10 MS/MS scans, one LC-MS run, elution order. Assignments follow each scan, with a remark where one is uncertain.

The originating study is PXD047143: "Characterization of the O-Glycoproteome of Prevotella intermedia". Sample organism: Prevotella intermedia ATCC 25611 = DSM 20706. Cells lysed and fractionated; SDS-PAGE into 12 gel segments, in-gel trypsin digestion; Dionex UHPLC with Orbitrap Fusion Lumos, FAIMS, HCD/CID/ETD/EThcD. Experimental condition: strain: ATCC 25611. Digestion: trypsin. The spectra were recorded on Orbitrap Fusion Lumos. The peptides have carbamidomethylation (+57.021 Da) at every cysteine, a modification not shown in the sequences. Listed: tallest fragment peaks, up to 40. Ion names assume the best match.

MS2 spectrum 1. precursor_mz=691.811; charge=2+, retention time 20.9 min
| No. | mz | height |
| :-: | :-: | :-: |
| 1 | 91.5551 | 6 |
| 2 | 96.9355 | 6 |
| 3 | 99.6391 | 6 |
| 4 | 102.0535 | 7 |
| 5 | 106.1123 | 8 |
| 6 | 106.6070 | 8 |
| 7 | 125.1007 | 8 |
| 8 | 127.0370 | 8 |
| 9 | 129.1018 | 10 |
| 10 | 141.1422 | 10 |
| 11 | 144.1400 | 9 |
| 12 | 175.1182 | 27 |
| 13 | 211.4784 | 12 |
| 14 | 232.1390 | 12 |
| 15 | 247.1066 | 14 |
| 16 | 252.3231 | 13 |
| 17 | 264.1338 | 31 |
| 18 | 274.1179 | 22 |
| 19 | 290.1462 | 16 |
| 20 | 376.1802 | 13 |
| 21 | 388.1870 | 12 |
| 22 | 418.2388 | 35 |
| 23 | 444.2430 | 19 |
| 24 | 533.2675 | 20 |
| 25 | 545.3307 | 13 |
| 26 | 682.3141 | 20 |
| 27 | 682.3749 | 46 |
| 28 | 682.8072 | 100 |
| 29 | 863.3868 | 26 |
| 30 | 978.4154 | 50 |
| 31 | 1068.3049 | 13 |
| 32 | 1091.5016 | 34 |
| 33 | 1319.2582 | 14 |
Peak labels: p-18(2+) at 682.8072; y8 at 978.4154; y3 at 418.2388; y9 at 1091.5016; a2 at 264.1338; y1 at 175.1182; y7 at 863.3868; b2-18 at 274.1179; y4 at 533.2675; y2 at 290.1462; b3-17 at 388.1870
Call: QYLDNSEN(deam)KDR
Probability correct: 0.95
Other possibilities: none close
Mods: deamidation on N8
Chemical formula: C56H87N17O24
Cleavages seen: 7 of 10
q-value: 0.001

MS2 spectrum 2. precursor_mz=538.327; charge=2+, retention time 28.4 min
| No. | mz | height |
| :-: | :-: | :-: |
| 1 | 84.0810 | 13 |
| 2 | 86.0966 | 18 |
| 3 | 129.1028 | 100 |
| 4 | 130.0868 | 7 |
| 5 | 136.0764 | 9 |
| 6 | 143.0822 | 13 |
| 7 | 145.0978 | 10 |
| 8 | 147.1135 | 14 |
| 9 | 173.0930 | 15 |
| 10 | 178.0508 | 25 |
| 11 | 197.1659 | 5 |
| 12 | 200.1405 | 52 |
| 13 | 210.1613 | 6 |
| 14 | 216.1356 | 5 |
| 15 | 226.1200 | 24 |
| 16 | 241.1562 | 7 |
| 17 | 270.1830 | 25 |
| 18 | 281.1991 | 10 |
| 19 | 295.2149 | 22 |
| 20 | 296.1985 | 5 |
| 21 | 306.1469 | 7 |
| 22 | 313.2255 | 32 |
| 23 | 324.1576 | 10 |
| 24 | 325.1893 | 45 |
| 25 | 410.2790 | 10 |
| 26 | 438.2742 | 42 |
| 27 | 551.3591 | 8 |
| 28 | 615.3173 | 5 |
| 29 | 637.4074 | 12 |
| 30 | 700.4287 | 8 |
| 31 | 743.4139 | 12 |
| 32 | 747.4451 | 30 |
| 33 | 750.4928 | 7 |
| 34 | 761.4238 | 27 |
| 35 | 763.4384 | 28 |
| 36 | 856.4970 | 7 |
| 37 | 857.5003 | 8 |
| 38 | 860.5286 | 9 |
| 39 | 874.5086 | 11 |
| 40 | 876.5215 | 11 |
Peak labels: nothing assigned
Call: no reliable match

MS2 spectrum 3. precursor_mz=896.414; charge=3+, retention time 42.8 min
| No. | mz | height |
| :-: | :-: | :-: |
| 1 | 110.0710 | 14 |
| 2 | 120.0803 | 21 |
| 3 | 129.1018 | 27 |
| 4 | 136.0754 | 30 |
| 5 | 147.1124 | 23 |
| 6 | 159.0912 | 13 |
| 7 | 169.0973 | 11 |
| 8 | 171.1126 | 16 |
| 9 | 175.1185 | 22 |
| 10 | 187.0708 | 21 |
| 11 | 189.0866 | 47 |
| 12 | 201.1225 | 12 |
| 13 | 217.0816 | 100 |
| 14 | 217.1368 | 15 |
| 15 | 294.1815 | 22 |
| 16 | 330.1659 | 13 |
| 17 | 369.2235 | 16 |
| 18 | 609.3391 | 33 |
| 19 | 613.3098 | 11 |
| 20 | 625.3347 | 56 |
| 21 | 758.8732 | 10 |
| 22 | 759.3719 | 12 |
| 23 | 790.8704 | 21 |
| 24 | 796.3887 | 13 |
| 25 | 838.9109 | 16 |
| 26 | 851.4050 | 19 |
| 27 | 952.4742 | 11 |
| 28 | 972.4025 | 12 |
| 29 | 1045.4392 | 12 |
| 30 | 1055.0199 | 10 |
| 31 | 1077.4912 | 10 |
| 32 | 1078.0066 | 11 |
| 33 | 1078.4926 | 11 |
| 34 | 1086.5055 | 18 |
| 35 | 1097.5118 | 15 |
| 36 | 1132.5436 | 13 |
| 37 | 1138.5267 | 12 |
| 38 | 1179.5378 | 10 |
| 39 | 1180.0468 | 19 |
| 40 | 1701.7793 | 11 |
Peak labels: b2 at 217.0816; y5 at 625.3347; a2 at 189.0866; y1-18 at 129.1018; y1 at 147.1124; y2 at 294.1815; internal GE at 187.0708; F immonium at 120.0803; y14(2+) at 851.4050; y21(2+)+i at 1180.0468; y19(2+) at 1086.5055; internal LG at 171.1126; y9 at 1097.5118; b3 at 330.1659; internal VT at 201.1225; y19-17(2+) at 1078.0066; y10(2+) at 613.3098; y21(2+) at 1179.5378
Call: SELGEGEANVTLDM(ox)KEDEVP(ox)AFFK
Probability correct: 0.35
Other possibilities: none close

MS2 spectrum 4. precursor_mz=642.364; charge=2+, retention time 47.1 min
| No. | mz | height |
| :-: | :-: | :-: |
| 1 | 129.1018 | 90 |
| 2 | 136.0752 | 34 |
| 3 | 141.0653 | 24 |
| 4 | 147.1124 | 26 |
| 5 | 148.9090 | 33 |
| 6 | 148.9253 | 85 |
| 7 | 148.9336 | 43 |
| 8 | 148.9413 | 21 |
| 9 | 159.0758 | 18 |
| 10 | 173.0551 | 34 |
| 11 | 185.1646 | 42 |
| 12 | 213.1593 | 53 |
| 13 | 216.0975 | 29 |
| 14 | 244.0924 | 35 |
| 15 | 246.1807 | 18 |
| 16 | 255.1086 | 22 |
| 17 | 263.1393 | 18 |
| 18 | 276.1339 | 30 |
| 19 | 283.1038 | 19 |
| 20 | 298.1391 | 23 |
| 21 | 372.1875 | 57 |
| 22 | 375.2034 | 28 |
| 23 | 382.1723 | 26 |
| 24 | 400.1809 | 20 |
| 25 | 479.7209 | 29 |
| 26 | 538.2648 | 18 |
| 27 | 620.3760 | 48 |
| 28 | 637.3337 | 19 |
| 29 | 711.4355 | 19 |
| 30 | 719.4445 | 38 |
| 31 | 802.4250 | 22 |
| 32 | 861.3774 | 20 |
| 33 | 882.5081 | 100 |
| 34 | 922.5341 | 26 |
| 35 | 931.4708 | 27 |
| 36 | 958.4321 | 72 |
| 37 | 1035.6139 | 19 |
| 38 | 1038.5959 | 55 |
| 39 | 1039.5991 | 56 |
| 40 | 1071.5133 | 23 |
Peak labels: y7 at 882.5081; y1-18 at 129.1018; a5 at 372.1875; y9+i at 1039.5991; y9 at 1038.5959; y5 at 620.3760; y6 at 719.4445; b3 at 244.0924; b2 at 173.0551; Y immonium at 136.0752; a3 at 216.0975; internal VFQ at 375.2034; y1 at 147.1124; b5-18 at 382.1723; b5 at 400.1809; b4-18 at 283.1038; y2 at 246.1807; internal YVFQ at 538.2648
Call: GN(deam)AGVYVFQVVK with an M+2 precursor
Probability correct: 0.90
Other possibilities: none close
Mods: deamidation on N2
Chemical formula: C60H92N14O17
Cleavages seen: 7 of 11

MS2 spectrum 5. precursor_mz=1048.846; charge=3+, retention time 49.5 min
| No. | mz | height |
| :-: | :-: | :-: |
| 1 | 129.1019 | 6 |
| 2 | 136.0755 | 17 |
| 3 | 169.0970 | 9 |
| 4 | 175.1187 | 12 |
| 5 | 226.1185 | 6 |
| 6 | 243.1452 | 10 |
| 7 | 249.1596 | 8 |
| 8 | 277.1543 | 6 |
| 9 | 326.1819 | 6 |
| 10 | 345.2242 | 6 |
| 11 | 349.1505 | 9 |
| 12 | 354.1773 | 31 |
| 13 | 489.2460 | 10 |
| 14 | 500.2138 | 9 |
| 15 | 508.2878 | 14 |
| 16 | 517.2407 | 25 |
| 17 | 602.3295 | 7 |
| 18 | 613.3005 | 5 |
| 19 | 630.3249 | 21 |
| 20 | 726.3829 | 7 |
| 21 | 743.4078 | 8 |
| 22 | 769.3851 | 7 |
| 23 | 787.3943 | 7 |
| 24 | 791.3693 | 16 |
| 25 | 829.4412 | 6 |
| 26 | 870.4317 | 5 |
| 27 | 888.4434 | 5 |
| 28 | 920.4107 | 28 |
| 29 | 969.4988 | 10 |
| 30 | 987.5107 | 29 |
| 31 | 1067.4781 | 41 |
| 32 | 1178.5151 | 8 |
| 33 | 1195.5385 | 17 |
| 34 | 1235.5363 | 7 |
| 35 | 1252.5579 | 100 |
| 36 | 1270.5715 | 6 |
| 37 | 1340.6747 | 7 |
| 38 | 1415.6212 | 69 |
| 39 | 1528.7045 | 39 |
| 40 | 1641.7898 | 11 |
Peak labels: y11-18 at 1252.5579; y12-18 at 1415.6212; y9-18 at 1067.4781; y13-18 at 1528.7045; internal PAGQ at 354.1773; y8-18 at 920.4107; internal PAGQY at 517.2407; internal PAGQYI at 630.3249; Y immonium at 136.0755; y10-18 at 1195.5385; y7-18 at 791.3693; y4 at 508.2878; y1 at 175.1187; y14-18 at 1641.7898; b10 at 969.4988; internal PA at 169.0970; internal GQY at 349.1505; internal YI-28 at 249.1596; b8 at 769.3851; internal KN(-nh3) at 226.1185; internal YI at 277.1543; y3 at 345.2242; y11 at 1270.5715; b9 at 870.4317
Call: GTKN(-nh3)GNTITVPAGQYILYGQFEDGEYGIR
Probability correct: 0.20
Other possibilities: GTKNGN(-nh3)TITVPAGQYILYGQFEDGEYGIR, probability 0.20

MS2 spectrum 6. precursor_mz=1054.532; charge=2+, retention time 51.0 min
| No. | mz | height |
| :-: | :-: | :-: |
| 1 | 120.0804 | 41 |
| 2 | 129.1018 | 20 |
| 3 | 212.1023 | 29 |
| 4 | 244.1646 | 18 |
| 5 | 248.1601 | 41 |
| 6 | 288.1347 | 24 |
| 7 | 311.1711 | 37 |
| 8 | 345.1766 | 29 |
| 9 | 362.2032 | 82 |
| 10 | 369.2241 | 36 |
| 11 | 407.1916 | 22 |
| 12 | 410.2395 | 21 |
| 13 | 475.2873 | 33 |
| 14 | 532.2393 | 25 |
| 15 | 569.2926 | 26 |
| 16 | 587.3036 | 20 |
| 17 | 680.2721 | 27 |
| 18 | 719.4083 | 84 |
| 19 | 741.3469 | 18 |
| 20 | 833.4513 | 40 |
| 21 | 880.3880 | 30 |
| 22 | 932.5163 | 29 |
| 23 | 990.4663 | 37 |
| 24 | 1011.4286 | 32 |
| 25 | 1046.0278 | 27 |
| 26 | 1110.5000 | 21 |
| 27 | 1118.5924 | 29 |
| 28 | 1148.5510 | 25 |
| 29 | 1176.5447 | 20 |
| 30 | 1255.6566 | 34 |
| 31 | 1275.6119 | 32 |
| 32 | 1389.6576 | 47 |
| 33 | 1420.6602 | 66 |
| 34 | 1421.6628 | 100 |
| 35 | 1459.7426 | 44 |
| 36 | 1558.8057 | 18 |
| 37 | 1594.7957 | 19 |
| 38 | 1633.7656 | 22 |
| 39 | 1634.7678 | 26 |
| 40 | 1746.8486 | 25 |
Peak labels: y6 at 719.4083; y3 at 362.2032; b12 at 1389.6576; y12 at 1459.7426; F immonium at 120.0804; y2 at 248.1601; y7 at 833.4513; b9 at 990.4663; internal VNP at 311.1711; y10 at 1255.6566; y4 at 475.2873; b11 at 1275.6119; y9 at 1118.5924; internal NP at 212.1023; y8 at 932.5163; y3-17 at 345.1766; p-17(2+) at 1046.0278; b14+i at 1634.7678; a10 at 1148.5510; b5-18 at 532.2393; b15 at 1746.8486; b3-18 at 288.1347; b14 at 1633.7656; b4 at 407.1916; y1-18 at 129.1018; b10 at 1176.5447; y13 at 1558.8057
Call: GTFTE(me)VGFHWVNPFINTK
Probability correct: 0.90
Other possibilities: none close
Mods: methylation on E5
Chemical formula: C101H142N24O26
Cleavages seen: 11 of 17
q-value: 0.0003

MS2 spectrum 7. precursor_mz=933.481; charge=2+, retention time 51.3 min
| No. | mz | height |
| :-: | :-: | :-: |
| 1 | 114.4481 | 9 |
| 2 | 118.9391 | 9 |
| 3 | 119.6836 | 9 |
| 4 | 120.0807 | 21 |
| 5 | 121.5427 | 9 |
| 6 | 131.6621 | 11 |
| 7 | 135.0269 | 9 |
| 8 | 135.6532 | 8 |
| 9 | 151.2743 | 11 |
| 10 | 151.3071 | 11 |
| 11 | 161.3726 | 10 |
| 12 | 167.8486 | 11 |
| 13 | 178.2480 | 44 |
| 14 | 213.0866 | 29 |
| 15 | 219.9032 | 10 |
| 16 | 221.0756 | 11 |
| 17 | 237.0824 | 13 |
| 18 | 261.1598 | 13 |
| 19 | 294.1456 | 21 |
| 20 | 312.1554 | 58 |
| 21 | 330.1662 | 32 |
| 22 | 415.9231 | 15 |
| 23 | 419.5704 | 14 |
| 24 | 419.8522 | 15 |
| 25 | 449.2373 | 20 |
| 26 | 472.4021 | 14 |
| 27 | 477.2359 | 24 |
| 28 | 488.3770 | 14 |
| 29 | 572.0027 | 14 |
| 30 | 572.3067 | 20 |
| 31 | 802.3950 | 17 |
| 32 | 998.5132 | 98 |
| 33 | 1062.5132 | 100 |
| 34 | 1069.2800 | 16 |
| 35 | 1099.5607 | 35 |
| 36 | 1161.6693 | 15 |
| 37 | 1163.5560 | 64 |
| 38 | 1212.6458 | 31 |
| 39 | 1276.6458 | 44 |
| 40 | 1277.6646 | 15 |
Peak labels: y9 at 1062.5132; y9-64 at 998.5132; y10 at 1163.5560; b3-18 at 312.1554; y11 at 1276.6458; y10-64 at 1099.5607; b3 at 330.1662; y11-64 at 1212.6458; b2-18 at 213.0866; b4 at 477.2359; y2 at 294.1456; F immonium at 120.0807; b5-18 at 572.3067; a4 at 449.2373; y7-64 at 802.3950; internal FI at 261.1598
Call: ETVFILTPVLSDEQM(ox)K
Probability correct: 0.90
Other possibilities: none close
Mods: oxidation on M15
Chemical formula: C83H136N18O28S
Cleavages seen: 6 of 15
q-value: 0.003
Taxon: Prevotella intermedia

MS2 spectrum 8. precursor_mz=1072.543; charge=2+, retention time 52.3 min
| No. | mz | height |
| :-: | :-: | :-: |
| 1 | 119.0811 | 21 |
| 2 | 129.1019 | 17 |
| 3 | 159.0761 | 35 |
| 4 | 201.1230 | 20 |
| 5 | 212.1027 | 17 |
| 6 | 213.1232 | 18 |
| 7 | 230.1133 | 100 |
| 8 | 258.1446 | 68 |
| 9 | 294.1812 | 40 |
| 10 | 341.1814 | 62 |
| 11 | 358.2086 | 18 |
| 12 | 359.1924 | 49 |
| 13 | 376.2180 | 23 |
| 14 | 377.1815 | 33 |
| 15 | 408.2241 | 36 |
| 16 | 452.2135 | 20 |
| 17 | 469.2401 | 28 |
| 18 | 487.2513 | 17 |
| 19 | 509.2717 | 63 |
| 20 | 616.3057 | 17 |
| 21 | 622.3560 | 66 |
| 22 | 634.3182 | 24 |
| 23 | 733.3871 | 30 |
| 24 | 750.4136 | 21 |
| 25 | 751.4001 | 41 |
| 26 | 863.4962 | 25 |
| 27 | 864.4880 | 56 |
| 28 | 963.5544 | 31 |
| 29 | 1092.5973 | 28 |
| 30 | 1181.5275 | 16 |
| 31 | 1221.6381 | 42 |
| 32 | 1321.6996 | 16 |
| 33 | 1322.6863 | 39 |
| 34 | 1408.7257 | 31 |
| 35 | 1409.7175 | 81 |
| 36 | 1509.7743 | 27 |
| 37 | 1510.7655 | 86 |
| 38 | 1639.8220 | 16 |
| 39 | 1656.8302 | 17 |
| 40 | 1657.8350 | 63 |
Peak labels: internal TQ at 230.1133; y13 at 1510.7655; y12 at 1409.7175; b3 at 258.1446; y5 at 622.3560; y14 at 1657.8350; y4 at 509.2717; b4-18 at 341.1814; y7 at 864.4880; b4 at 359.1924; y10 at 1221.6381; y6 at 751.4001; y2 at 294.1812; y11 at 1322.6863; y3 at 408.2241; b2 at 159.0761; internal TQF at 377.1815; y8 at 963.5544; y6-18 at 733.3871; y9 at 1092.5973; b5-18 at 469.2401; b6 at 634.3182; internal VT at 201.1230; b6-18 at 616.3057; b5 at 487.2513; y1-18 at 129.1019; internal TQ-18 at 212.1027; b11 at 1181.5275; y14-18 at 1639.8220
Call: TGVTQFTSTEEVLQ(deam)LTNFK
Probability correct: 0.95
Other possibilities: none close
Mods: deamidation on Q14
Chemical formula: C95H150N22O34
Cleavages seen: 16 of 18
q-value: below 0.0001

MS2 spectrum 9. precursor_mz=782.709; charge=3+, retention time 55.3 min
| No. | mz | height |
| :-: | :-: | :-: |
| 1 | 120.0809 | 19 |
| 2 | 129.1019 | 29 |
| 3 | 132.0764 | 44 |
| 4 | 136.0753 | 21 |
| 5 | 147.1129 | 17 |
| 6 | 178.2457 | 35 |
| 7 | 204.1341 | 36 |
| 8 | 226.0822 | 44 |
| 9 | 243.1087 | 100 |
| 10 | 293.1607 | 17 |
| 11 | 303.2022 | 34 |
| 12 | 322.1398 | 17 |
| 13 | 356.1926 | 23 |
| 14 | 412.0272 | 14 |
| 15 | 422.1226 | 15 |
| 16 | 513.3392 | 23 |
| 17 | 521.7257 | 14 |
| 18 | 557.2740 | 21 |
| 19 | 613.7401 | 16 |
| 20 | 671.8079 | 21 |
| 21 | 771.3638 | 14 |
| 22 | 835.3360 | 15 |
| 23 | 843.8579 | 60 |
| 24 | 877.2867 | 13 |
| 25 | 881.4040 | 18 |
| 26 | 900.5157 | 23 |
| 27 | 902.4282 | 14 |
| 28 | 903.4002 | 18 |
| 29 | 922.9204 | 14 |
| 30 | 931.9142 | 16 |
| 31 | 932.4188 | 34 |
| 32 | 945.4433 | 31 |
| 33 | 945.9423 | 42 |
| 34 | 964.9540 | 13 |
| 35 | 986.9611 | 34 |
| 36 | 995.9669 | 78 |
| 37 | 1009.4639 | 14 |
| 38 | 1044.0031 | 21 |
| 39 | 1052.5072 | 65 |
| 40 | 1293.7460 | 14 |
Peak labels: b2 at 243.1087; y18(2+) at 995.9669; y19(2+) at 1052.5072; b2-17 at 226.0822; y17(2+)+i at 945.9423; y2 at 204.1341; y18-18(2+) at 986.9611; y3 at 303.2022; y17(2+) at 945.4433; y1-18 at 129.1019; y5 at 513.3392; b3 at 356.1926; y19-17(2+) at 1044.0031; Y immonium at 136.0753; y12(2+) at 671.8079; F immonium at 120.0809; internal TGY at 322.1398; y1 at 147.1129
Call: NQITGYLVDNDGMINFPIVGK and a calcium ion in place of two protons (+37.947 Da), position not fixed by the fragments
Probability correct: 0.40
Other possibilities: none close

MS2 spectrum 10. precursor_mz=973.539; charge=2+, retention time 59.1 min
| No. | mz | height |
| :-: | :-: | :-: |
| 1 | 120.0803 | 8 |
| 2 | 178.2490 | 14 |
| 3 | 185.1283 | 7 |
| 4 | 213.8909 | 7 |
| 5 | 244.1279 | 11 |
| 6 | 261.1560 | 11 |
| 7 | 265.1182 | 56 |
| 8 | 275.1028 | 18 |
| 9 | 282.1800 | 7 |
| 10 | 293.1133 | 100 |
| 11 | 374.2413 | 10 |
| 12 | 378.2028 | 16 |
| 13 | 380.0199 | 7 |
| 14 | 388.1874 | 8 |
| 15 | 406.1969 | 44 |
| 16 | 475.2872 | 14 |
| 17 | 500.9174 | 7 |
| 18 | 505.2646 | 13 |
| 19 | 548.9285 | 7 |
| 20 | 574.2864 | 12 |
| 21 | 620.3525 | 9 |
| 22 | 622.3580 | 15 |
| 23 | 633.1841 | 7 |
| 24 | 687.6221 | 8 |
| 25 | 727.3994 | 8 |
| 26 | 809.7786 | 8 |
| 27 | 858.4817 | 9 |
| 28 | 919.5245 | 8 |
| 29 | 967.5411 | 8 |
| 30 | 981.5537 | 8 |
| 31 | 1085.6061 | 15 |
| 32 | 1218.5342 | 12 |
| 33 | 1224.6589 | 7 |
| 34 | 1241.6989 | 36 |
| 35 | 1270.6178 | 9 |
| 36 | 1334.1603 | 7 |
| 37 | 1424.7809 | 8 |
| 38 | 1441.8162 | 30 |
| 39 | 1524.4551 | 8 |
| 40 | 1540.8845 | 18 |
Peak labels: b2 at 293.1133; a2 at 265.1182; b3 at 406.1969; y11 at 1241.6989; y13 at 1441.8162; b2-18 at 275.1028; y14 at 1540.8845; a3 at 378.2028; y9 at 1085.6061; y5 at 622.3580; y4 at 475.2872; b4 at 505.2646; b5-18 at 574.2864; y2-17 at 244.1279; y2 at 261.1560; y3 at 374.2413; y7 at 858.4817; y13-17 at 1424.7809; b3-18 at 388.1874; b13-18(2+) at 727.3994; F immonium at 120.0803
Call: (ac)-SYIVSLGVLNHVFTLNK
Probability correct: 0.85
Other possibilities: none close
Mods: acetylation on the N-terminus
Chemical formula: C91H144N22O25
Cleavages seen: 10 of 16
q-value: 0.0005